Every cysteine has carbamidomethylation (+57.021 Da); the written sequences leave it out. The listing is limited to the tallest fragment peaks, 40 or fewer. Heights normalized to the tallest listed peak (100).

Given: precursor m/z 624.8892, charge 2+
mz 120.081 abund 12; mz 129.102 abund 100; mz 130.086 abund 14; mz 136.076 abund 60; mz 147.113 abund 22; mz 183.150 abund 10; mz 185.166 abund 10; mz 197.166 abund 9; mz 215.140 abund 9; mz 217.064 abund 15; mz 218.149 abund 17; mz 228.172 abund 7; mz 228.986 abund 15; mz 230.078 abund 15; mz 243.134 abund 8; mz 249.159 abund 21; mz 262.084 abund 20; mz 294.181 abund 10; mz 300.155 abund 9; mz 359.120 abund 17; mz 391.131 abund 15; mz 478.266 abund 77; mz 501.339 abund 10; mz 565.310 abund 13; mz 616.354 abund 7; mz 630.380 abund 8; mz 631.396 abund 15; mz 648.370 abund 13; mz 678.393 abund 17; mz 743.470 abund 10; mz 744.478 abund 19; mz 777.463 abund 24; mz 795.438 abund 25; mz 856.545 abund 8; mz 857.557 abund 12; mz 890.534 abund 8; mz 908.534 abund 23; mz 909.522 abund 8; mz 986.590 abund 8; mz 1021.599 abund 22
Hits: {"KVILFGIPSFK": "high"}
Precursor mass error: -0.3 ppm | Explained intensity: 44% | Bonds covered: 7 of 10 | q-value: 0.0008 | Order taken from the database: K1-V2, G6-I7, P8-S9
Interpreted peaks:
| m/z | ion |
|---|---|
| 120.081 | imm(F) |
| 129.102 | y1-18 |
| 130.086 | y1-17 |
| 147.113 | y1 |
| 228.172 | b2 |
| 294.181 | y2 |
| 478.266 | y4 |
| 648.370 | y6 |
| 795.438 | y7 |
| 908.534 | y8 |
| 1021.599 | y9 |

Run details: Sample conditions: organism: Metallosphaera javensis and Candidatus Micrarchaeota ARM-1; material: whole cells; treatment: co-culture with symbiont ARM-1. The peptides result from digestion with trypsin. Acquisition details: instrument Orbitrap Exploris 480, fragmentation HCD.